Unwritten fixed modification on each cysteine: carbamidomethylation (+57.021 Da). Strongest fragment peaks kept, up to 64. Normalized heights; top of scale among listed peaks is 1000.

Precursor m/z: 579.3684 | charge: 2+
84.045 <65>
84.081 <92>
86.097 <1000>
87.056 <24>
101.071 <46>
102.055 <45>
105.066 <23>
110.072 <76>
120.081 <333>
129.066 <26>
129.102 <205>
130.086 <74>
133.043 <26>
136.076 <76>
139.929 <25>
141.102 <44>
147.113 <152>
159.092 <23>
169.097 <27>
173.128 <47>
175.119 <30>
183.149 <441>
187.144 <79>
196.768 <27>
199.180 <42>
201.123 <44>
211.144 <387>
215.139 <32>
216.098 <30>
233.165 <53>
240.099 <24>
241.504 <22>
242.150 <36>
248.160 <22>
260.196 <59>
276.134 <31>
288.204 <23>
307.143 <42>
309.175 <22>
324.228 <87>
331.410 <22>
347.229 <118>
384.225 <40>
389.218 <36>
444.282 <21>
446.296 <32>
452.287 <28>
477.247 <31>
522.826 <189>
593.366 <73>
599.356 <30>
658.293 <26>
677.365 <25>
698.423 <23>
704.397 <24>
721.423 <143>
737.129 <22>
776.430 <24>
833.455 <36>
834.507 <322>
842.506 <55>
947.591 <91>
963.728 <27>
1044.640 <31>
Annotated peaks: y1 +K = 147.11, y2 +I = 260.20, y3 +S = 347.23, y4 +V = 446.30, y5 +F = 593.37, y6 +Q = 721.42, y7 +L = 834.51, y8 +I = 947.59, y9 +P = 1044.64, y9^2 = 522.83, b2 +LP = 211.14, b3 +I = 324.23, y1-H2O = 129.10, y1-NH3 = 130.09, y6-NH3 = 704.40, a2 = 183.15, internal SI-CO = 173.13, internal SI = 201.12, internal LQ = 242.15, internal QF = 276.13, internal LQF = 389.22, internal PILQ = 452.29, internal PILQF = 599.36, internal PILQFV = 698.42, immonium Q-NH3 = 84.05, immonium K-NH3 = 84.08, immonium L/I = 86.10, immonium Q = 101.07, immonium F = 120.08
Proposed peptide: LPILQFVSIK [99%]
Modifications: none
Calculated mass: 1156.7220 Da
Share of listed intensity explained: 78%
Bonds covered: 9 of 9
Protein match: ADP-ribose pyrophosphatase, mitochondrial (nudt9, A0A8P4JXW8)
Residues: 206-215
Organism: Dicentrarchus labrax
Measured neutral mass: 1156.722 Da
Order taken from the database: none

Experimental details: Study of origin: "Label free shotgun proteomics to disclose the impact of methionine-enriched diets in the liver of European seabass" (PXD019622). The biological source of the sample is Dicentrarchus labrax. Recorded for this sample: material: liver; time: 85 days of feeding. Enzyme used for proteolysis: trypsin. What were the spectra measured on? Q Exactive.